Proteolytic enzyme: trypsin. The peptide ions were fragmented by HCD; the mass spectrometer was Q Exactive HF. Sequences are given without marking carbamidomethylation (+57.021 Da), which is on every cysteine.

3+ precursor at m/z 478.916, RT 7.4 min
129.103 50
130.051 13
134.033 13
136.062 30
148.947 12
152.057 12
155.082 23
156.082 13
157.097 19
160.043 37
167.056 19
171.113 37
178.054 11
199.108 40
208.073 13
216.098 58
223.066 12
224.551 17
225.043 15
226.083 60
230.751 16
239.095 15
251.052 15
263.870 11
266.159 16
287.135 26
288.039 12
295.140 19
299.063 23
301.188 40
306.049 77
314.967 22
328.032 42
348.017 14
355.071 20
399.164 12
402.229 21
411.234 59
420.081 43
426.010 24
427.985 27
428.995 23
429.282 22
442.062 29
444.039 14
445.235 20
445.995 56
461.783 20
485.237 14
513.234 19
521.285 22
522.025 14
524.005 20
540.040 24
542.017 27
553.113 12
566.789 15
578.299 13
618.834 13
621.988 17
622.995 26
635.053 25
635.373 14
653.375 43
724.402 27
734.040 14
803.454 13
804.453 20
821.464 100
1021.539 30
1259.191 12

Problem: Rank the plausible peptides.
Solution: TPSQAEPASHKGPK - very high, 99%

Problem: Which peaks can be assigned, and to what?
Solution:
y1-H2O: 129.103
a2: 171.113
b2: 199.108
int(SQA): 287.135
y3: 301.188
y8-H2O 2+: 402.229
y8 2+: 411.234
y4: 429.282
y13 3+: 445.235
b5: 485.237
int(PSQAE): 513.234
int(PASHK): 521.285
y11-NH3 2+: 566.789
y6-H2O: 635.373
y6: 653.375
y7: 724.402
y8-H2O: 803.454
y8: 821.464
y10: 1021.539